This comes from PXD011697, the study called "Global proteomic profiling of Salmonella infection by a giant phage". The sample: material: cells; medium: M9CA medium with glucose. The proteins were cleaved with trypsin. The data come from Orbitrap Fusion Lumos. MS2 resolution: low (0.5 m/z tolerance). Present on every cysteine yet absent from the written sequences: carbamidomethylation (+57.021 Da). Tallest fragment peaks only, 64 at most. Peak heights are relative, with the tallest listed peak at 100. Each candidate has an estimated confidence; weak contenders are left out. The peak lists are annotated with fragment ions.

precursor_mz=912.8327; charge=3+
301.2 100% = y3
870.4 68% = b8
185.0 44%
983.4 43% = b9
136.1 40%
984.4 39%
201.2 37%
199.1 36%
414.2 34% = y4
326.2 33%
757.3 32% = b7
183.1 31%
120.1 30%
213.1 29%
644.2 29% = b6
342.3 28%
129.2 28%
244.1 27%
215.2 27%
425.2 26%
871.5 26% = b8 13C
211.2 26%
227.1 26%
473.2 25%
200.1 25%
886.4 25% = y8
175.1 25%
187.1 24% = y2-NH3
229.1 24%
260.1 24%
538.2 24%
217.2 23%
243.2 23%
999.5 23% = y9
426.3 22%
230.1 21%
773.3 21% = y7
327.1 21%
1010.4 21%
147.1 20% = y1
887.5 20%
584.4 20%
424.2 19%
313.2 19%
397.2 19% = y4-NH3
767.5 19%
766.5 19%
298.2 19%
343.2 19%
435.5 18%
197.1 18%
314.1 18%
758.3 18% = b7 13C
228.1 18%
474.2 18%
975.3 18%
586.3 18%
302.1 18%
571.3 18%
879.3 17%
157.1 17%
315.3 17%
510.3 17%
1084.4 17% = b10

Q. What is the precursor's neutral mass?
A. The expression (m/z − 1.00728) × 3 evaluates to 2735.476 Da.

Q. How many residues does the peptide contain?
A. Residues: 25.

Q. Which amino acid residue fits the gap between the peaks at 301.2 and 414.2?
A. gap=113.0; residue=leucine or isoleucine (L/I); residue mass=113.1

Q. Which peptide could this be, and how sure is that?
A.
  GDRAEDLILTTQPDLVLLDIMLPGK [secure]

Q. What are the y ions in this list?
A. y1, y3, y4, y7, y8 and y9.

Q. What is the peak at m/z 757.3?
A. The peak at m/z 757.3 is assigned to b7, which represents the first 7 residues (GDRAEDL), charge 1+.